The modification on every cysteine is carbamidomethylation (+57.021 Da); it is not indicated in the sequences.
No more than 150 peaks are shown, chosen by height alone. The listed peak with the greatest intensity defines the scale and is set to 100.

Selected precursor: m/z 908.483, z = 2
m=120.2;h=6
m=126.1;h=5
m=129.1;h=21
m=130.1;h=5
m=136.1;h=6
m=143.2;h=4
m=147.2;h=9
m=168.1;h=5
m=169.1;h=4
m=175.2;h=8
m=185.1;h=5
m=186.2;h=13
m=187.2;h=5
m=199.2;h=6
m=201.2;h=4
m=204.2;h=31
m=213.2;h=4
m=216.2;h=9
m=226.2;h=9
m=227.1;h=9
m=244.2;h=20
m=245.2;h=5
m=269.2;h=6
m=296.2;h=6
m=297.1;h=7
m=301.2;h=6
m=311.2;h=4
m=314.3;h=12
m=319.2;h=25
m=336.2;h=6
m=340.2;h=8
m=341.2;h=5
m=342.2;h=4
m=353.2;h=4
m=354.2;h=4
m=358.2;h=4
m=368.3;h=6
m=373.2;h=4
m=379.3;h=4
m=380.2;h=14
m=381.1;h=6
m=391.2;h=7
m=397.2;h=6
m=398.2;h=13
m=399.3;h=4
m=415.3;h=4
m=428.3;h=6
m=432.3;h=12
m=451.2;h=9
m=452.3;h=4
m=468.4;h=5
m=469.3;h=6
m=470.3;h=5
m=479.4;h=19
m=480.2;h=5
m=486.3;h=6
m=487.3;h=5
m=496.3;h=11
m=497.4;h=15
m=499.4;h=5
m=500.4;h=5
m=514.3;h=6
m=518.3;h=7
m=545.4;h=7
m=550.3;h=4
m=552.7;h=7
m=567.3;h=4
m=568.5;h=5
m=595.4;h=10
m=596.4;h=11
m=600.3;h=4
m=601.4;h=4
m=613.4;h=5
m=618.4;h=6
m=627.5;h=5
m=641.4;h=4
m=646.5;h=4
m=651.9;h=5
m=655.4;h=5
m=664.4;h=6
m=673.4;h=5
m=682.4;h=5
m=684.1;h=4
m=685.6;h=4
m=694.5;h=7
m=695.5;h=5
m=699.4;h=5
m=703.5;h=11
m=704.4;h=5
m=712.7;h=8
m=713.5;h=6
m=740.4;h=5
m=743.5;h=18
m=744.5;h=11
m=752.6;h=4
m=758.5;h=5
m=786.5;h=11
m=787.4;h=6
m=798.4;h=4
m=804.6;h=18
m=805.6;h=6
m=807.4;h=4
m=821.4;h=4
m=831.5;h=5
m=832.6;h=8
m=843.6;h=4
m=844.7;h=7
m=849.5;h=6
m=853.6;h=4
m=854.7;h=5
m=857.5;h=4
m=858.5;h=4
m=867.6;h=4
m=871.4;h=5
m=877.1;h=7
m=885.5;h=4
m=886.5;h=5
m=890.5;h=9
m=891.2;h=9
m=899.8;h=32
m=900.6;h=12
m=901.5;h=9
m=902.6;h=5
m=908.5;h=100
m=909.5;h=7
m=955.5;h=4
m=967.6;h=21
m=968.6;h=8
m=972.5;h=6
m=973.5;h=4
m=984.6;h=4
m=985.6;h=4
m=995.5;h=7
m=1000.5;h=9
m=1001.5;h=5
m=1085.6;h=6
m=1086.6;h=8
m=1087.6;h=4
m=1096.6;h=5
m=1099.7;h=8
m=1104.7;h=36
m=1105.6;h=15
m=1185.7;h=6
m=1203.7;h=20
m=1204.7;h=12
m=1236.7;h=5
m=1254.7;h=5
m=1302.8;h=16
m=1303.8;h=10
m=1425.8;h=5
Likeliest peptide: QGQTVVVHYTGTLIDGK - 99%
Modified residues: none
Cleavages seen: 16 of 16
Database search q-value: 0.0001
Source protein: peptidylprolyl isomerase (A0A913WSW7)
Protein positions: 18-34
Measured neutral mass: 1814.951 Da
Residues the ladder does not order: none
Fragment annotation: 129.1: y1-H2O | 136.1: immonium Y | 147.2: y1 | 168.1: b2-H2O | 186.2: b2 | 204.2: y2 | 296.2: b3-H2O | 297.1: b3-NH3 | 301.2: y3-H2O | 314.3: b3 | 319.2: y3 | 397.2: b4-H2O | 398.2: b4-NH3 | 399.3: b4-NH3 iso1 | 415.3: b4 | 432.3: y4 | 496.3: b5-H2O | 497.4: b5-NH3 | 514.3: b5 | 545.4: y5 | 595.4: b6-H2O | 596.4: b6-NH3 | 613.4: b6 | 646.5: y6 | 694.5: b7-H2O | 703.5: y7 | 704.4: y7 iso1 | 804.6: y8 | 805.6: y8 iso1 | 832.6: b8-NH3 | 844.7: y16++ | 849.5: b8 | 899.8: prec-H2O++ | 967.6: y9 | 968.6: y9 iso1 | 1086.6: y10-H2O | 1104.7: y10 | 1105.6: y10 iso1 | 1185.7: y11-H2O | 1203.7: y11 | 1204.7: y11 iso1 | 1254.7: b12-NH3 | 1302.8: y12 | 1303.8: y12 iso1

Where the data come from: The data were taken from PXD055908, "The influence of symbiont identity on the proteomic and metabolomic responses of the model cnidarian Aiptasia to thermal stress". The origin of the sample is Exaiptasia diaphana. The proteins underwent trypsin digestion. MS/MS on Orbitrap Fusion Lumos, fragmentation by HCD. The fragment scans are low resolution (about ±0.5 m/z).